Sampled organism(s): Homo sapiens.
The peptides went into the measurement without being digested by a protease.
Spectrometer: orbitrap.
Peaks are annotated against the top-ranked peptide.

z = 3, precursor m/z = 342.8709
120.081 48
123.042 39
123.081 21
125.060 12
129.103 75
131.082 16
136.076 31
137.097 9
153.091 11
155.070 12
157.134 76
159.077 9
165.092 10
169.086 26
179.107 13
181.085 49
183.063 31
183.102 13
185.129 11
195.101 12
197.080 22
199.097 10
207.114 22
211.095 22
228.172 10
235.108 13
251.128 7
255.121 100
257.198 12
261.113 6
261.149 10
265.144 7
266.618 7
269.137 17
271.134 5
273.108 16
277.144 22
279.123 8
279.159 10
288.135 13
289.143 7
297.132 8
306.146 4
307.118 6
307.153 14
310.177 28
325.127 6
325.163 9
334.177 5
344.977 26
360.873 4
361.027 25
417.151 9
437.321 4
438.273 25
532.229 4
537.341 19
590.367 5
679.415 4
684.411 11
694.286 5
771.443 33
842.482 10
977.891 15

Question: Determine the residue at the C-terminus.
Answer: Tyrosine, i.e. Y.

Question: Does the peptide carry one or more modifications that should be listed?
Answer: The answer is no.

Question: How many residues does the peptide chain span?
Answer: The peptide has 9 residues.

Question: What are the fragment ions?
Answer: y2 +KY 310.177, y3 +K 438.273, y4 +V 537.341, y5 +F 684.411, y6 +S 771.443, y7 +A 842.482, b2 +AI 185.129, a2 157.134, a3 228.172, internal ASF-H2O 288.135, internal ASF 306.146, internal SFV 334.177, immonium F 120.081, immonium Y 136.076

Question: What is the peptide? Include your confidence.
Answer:
  AIASFVKKY	high

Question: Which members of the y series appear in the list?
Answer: y2, y3, y4, y5, y6 and y7.

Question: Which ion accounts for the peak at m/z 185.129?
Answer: Peak at m/z 185.129, assigned b2: the first 2 residues (AI), charge 1+.

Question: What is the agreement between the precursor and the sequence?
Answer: The error is -0.1 ppm relative to the theoretical m/z of 342.8709.